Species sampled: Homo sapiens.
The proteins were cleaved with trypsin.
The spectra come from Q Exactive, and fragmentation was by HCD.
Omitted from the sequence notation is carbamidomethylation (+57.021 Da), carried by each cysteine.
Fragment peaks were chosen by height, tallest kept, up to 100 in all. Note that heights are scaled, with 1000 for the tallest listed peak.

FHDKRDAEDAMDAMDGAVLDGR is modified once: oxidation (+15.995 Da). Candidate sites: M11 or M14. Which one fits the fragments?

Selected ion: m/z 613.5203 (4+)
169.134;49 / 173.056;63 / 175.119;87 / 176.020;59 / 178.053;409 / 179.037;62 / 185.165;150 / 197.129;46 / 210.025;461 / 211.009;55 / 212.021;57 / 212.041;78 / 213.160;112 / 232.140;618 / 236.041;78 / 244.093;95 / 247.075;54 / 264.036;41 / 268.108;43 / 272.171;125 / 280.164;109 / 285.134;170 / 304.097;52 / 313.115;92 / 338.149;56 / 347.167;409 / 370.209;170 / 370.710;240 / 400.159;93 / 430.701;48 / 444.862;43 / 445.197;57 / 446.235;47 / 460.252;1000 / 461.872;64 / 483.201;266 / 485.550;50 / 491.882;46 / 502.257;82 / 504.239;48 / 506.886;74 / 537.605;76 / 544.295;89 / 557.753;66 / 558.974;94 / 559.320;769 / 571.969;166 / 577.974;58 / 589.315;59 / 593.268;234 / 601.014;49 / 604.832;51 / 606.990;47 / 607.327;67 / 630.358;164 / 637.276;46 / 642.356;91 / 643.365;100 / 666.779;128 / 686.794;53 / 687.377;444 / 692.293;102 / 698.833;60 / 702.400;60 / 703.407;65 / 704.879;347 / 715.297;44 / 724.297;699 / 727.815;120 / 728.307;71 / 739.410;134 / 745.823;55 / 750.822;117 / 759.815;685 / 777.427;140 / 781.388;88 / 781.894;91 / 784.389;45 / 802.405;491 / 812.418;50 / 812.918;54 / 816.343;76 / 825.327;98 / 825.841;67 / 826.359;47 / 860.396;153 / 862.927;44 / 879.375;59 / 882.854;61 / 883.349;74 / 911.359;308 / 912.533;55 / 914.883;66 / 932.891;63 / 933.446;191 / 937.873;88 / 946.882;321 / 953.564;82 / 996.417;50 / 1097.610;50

The modification is located at M11, i.e. FHDKRDAEDAM(ox)DAMDGAVLDGR. Take b12+++ at 483.201, b12++ at 724.297 and b13++ at 759.815: this evidence fits M11 and not M14.

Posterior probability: 99%
Peak assignments:
y4: 460.25
y5: 559.32
b12++: 724.30
b13++: 759.82
y2: 232.14
y8: 802.41
y7: 687.38
y3: 347.17
b17++: 946.88
b16++: 911.36
b12+++: 483.20
b10++: 593.27
y9: 933.45
b2: 285.13
y6: 630.36
internal VL-CO: 185.17
b11++: 666.78
b13-H2O++: 750.82
internal VL: 213.16
y5++: 280.16
b14++: 825.33
internal DGA: 244.09
b3: 400.16
b17-H2O++: 937.87
y1: 175.12
b14-H2O++: 816.34
b15++ isotope: 883.35
b13+++: 506.89
b9++: 557.75
internal DG: 173.06
b15++: 882.85
b11+++ isotope: 445.20
internal MD: 247.08
internal MDG: 304.10
b18++: 996.42
y8-H2O: 784.39
b12-H2O++: 715.30
b11+++: 444.86